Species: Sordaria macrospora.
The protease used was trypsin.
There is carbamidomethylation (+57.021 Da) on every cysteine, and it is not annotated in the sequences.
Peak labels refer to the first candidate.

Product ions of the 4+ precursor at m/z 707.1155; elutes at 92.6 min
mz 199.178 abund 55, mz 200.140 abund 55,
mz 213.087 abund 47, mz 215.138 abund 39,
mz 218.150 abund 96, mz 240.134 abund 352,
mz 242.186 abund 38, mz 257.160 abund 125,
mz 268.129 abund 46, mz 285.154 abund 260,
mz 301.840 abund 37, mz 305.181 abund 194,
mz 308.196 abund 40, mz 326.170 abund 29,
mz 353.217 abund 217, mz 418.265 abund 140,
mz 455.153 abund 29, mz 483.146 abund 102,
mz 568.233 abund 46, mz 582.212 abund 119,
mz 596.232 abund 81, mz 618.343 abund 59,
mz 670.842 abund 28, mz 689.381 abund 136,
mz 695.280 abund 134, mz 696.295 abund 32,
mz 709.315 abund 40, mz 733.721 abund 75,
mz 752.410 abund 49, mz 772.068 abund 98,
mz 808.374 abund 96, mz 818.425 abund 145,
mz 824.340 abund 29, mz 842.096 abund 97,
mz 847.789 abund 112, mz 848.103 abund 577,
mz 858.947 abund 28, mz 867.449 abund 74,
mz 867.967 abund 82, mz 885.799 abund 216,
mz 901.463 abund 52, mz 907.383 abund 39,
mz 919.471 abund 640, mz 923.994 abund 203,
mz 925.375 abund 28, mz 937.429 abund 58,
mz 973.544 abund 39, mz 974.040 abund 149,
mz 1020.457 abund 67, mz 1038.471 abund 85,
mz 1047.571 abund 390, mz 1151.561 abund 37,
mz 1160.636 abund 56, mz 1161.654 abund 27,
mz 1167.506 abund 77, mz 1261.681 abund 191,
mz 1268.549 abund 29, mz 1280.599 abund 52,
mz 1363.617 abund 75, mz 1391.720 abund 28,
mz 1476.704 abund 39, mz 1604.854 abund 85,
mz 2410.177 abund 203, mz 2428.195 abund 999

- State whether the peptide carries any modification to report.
  None to report.

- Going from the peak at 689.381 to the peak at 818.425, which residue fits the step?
  The peaks are 129.044 apart, matching glutamate (E) with residue mass 129.043.

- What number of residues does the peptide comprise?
  26 amino acid residues.

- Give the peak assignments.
  2428.195 y_22, 919.471 y_9, 1047.571 y_10, 285.154 b_3, 2410.177 y_22-H2O, 923.994 y_17++, 305.181 y_3, 1261.681 y_12, 818.425 y_8, 418.265 y_4, 689.381 y_7, 257.160 a_3, 483.146 internal DDDH, 218.150 y_2, 1604.854 y_15, 867.449 y_16++, 618.343 y_6, 1160.636 y_11, 200.140 y_2-H2O, 901.463 y_9-H2O, 752.410 y_14++, 268.129 b_3-NH3, 215.138 internal TL, 973.544 y_18++, 242.186 internal LK, 858.947 y_16-NH3++

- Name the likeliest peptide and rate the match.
  GNILDDDHVIETLETLKTEAAEISAK (confidence 0.99)

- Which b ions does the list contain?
  b3.